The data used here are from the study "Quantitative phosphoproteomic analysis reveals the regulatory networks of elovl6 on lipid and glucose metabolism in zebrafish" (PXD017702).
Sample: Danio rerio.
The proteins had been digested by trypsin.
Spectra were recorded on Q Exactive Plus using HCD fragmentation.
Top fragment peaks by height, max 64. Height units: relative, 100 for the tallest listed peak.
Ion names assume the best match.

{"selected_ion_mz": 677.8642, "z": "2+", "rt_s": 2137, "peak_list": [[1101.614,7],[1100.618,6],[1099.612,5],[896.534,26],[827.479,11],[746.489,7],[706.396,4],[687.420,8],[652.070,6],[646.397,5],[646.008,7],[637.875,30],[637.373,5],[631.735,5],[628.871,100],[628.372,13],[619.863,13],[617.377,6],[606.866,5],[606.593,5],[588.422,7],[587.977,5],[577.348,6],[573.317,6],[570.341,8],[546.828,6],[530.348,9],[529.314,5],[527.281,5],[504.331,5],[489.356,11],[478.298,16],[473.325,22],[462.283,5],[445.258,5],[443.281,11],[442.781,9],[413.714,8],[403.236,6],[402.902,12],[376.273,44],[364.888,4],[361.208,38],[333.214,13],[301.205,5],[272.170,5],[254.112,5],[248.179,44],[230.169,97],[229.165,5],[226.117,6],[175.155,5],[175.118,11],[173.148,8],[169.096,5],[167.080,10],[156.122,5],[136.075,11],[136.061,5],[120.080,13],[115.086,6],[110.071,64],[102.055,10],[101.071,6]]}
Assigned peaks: y1+ +K(+229.16) (376.273); y2+ +P (473.325); y3+ +G (530.348); y4+ +S (617.377); b1+ +(+229.16)-M (361.208); y7-H3PO4+ (896.534); b3-H3PO4+ (527.281); a1+ (333.214); precursor-H3PO4++ (628.871); whole tag (230.169)
Candidates:
- (+229.16)-MPS(+79.97)LSGPK(+229.16) | tentative, 50%
- (+229.16)-MPS(+79.97)ISGPK(+229.16) | tentative, 50%
Neutral mass: 1353.714 Da